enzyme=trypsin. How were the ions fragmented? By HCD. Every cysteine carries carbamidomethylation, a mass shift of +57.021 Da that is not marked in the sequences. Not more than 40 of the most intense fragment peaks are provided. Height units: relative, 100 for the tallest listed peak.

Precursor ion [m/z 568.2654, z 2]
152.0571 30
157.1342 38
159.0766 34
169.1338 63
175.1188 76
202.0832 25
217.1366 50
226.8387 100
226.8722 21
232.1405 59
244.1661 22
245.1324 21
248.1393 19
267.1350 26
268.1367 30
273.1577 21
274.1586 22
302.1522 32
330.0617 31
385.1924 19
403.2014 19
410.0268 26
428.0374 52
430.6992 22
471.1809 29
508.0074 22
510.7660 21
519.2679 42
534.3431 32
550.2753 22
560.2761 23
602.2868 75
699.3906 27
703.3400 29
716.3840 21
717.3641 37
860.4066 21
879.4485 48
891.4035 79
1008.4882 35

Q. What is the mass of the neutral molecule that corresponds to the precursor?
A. Neutral mass: 1134.516 Da; formula: (m/z − 1.00728) × 2.

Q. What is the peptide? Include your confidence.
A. LMGMTPTGN[Deamidated]GR, 95%

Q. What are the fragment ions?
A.
  175.1188 y1
  232.1405 y2
  602.2868 y6
  703.3400 y7
  891.4035 y9
  245.1324 b2
  302.1522 b3
  217.1366 a2
  274.1586 a3

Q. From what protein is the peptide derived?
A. Metalloprotease TldD (tldD, P0AGG8), residues 341 to 351.

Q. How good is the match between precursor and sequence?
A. The calculated m/z equals 568.2654; accordingly, the error equals +0.1 ppm.

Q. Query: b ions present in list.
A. b2 and b3.